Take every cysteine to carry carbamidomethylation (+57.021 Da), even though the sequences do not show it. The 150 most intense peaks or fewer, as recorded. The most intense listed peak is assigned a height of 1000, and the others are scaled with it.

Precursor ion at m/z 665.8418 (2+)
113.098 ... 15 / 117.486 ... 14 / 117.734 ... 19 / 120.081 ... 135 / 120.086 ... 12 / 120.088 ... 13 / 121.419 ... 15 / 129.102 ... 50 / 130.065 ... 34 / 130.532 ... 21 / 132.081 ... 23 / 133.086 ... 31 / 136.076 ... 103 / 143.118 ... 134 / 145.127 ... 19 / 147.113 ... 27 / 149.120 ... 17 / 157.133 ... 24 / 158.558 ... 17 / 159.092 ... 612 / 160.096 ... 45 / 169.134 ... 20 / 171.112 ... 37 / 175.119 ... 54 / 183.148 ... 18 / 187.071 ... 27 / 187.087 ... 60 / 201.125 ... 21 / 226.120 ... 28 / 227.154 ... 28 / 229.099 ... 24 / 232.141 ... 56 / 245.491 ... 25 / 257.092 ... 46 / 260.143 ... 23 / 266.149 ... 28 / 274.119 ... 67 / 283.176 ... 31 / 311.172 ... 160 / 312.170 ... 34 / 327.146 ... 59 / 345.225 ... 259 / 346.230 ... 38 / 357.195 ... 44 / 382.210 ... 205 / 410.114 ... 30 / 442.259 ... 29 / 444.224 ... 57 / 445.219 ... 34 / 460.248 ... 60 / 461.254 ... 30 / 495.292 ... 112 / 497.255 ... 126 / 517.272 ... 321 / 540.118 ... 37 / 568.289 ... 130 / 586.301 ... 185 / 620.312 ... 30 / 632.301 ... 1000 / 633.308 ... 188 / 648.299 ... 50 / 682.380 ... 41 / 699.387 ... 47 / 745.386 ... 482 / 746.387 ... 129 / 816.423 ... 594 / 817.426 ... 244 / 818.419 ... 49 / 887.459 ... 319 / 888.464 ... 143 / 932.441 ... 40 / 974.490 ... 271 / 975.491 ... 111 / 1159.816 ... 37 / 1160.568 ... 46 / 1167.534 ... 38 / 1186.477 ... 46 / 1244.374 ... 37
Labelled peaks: 175.119 y1 +R; 232.141 y2 +G; 345.225 y3 +L; 460.248 y4 +D; 517.272 y5 +G; 632.301 y6 +N(deam); 745.386 y7 +L; 816.423 y8 +A; 887.459 y9 +A; 974.490 y10 +S; 1160.568 y11 +W; 171.112 b2 +GI; 357.195 b3 +W; 444.224 b4 +S; 586.301 b6 +AA; 699.387 b7 +L; 497.255 b5-18; 568.289 b6-18; 143.118 a2; 274.119 internal-WS; 159.092 imm(W); 160.096 imm(W) iso1; 346.230 y3 iso1; 461.254 y4 iso1; 633.308 y6 iso1; 746.387 y7 iso1; 817.426 y8 iso1; 888.464 y9 iso1; 975.491 y10 iso1
Leading candidate: GIWSAALN(deam)GDLGR
Reliability: 0.99
Modifications: deamidation on N8
Elemental formula: C58H91N17O19
Theoretical neutral mass: 1329.6677 Da
Error: +1.0 ppm
Bonds covered: 11 of 12
Protein: Ankyrin repeat domain-containing protein 39 (ANKRD39, Q53RE8)
Position in protein: 34-46
Taxon: Homo sapiens

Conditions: Taxon: Homo sapiens. Proteins were cut into peptides with trypsin. Ion dissociation was performed by HCD.